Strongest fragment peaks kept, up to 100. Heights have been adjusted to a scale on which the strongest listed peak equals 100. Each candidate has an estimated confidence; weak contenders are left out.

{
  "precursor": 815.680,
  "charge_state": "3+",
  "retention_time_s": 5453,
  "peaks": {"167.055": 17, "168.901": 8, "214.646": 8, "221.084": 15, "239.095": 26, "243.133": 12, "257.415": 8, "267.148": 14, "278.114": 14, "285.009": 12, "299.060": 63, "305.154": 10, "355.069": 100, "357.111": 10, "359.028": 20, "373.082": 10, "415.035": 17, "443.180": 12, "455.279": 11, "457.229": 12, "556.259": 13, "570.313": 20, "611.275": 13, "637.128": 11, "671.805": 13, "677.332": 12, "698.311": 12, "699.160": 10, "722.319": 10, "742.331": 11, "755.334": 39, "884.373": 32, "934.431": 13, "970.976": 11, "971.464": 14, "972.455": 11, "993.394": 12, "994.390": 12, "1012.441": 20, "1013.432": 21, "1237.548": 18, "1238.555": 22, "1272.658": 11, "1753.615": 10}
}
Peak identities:
m/z 267.148: a(2)
m/z 611.275: y(5)
m/z 698.311: y(6)
m/z 755.334: y(7)
m/z 884.373: y(8)
m/z 971.464: b(8)
m/z 1012.441: y(10)
Leading candidate: FFPDHEVVGEEM[Oxidation]GAEGSGSEYR
Reliability: 90%
Alternative assignments: none close
Elemental formula: C105H149N27O39S
Calculated mass: 2444.0227 Da
Explained intensity: 19%
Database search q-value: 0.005
From protein: Fructose-1,6-bisphosphatase/inositol-1-monophosphatase (suhB, O67791)
Taxon: Aquifex aeolicus
Observed mass: 2444.018 Da

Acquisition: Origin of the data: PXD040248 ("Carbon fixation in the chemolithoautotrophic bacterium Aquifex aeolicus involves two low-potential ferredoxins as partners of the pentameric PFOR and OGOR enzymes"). The sample comes from Aquifex aeolicus. Conditions of this sample: strain: VF5; material: cells; medium: SME mineral medium with thiosulfate under H2/CO2; time: late exponential phase; extract: total protein extract (5% SDS), S-Trap digestion. The protease used was trypsin. Instrument used: Q Exactive. Fragmentation used: HCD.